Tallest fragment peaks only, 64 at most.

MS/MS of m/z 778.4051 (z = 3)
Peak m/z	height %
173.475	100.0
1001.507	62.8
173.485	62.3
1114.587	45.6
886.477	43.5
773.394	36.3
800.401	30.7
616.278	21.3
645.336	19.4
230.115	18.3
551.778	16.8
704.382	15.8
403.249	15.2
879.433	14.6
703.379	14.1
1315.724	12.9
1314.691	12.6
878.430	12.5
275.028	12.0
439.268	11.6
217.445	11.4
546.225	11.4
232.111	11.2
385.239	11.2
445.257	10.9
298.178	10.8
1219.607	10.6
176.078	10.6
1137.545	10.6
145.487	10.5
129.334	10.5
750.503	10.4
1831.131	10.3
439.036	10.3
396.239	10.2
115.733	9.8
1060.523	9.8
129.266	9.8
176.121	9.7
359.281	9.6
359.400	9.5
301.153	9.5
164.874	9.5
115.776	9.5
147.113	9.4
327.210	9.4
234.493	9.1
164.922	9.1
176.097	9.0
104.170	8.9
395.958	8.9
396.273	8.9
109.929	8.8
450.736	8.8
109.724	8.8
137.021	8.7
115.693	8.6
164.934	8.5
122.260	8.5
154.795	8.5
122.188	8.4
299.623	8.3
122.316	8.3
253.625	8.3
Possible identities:
1. TQAFEDITITVIDLQQNIDR (good, 90%)
Elemental formula: C101H165N27O36 | Monoisotopic mass: 2332.1911 Da | Mass error: +1.0 ppm | Protein's organism: Nitratidesulfovibrio vulgaris | Precursor neutral mass: 2332.193 Da | Order not fixed by the main ion series: T1-Q2, F4-I9, T10-V11, Q16-R20
Marked peaks: [(230.115, "b2"), (301.153, "b3"), (645.336, "y5"), (773.394, "y6"), (886.477, "y7"), (1001.507, "y8"), (1114.587, "y9"), (1314.691, "y11")]

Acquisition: Source organism: Nitratidesulfovibrio vulgaris str. Hildenborough. The study examines how the sulfonamide antibiotic sulfamethoxazole (SMX) affects the physiology and proteome of the sulfate-reducing bacterium Nitratidesulfovibrio vulgaris Hildenborough, which transforms SMX anaerobically. Triplicate cultures grown on hydrogen plus acetate with sulfate, with or without 100 µM SMX, and SMX cultures grown with lactate and sulfate were harvested in stationary phase for label-free shotgun proteomics. The sample: strain: Hildenborough DSM 644; material: whole cell pellet; treatment: no sulfamethoxazole; dose: 0 µM; medium: hydrogen, acetate, sulfate; time: day 31, late stationary phase; extract: tryptic digest of crude extract. Digestion: trypsin. Which instrument and fragmentation? Orbitrap Fusion and HCD.